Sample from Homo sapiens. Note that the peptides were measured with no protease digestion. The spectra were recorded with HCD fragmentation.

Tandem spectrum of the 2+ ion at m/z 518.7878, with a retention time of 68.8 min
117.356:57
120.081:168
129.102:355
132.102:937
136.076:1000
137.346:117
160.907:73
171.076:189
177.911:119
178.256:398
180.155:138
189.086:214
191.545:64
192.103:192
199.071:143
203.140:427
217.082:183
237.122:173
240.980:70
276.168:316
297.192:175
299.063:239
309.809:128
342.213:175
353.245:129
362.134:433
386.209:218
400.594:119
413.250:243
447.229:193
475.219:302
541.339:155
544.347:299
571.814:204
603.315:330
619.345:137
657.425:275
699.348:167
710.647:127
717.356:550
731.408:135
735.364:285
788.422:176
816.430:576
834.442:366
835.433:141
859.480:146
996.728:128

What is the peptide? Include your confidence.
ESYLKNVAL (near certain)

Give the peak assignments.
{"132.102": "y1 +L", "203.140": "y2 +A", "544.347": "y5 +KNV", "657.425": "y6 +L", "217.082": "b2 +ES", "735.364": "b6", "834.442": "b7 +V", "199.071": "b2-18", "362.134": "b3-18", "475.219": "b4-18", "603.315": "b5-18", "717.356": "b6-18", "816.430": "b7-18", "189.086": "a2", "342.213": "internal KNV", "413.250": "internal KNVA", "136.076": "Imm-Y"}